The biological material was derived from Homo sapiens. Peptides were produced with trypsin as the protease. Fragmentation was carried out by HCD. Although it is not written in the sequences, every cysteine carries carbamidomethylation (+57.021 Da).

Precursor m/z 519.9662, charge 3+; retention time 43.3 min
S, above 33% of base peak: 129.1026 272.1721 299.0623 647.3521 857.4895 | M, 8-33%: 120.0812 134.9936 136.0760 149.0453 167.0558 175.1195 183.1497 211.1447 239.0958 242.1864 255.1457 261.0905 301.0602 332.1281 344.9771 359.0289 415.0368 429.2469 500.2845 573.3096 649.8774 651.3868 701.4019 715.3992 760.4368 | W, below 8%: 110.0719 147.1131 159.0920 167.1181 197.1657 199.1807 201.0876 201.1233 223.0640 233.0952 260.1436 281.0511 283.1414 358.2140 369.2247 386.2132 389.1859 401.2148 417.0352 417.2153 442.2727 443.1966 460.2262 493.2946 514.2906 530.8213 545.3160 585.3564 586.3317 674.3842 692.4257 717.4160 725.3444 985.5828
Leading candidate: KMEALKPLFVEPR
Reliability: high
PTMs: none; Formula: C72H120N18O18S; Precursor mass error: +1.2 ppm; Matched intensity: 54%; Cleavages seen: 12 of 12; Protein match: Regulator of telomere elongation helicase 1 (RTEL1, Q9NZ71); Residues: 581-593; Species: Homo sapiens; Residues whose order the peaks leave open: none
Assigned peaks: y7 857.4895 | y2 272.1721 | y5 647.3521 | y4 500.2845 | y6 760.4368 | internal MEA 332.1281 | internal PL-CO 183.1497 | y1 175.1195 | b5 573.3096 | y12(2+) 715.3992 | y7(2+) 429.2469 | internal PL 211.1447 | y11(2+) 649.8774 | immonium F 120.0812 | internal ME 261.0905 | y2-NH3 255.1457 | b6 701.4019 | internal LK 242.1864 | y8 985.5828 | y3 401.2148 | internal PLF 358.2140 | y10(2+) 585.3564 | internal EA 201.0876 | prec-NH3(3+) 514.2906 | y8(2+) 493.2946 | a5 545.3160 | b4-NH3 443.1966 | b3 389.1859 | b4 460.2262 | internal ME-CO 233.0952 | b2 260.1436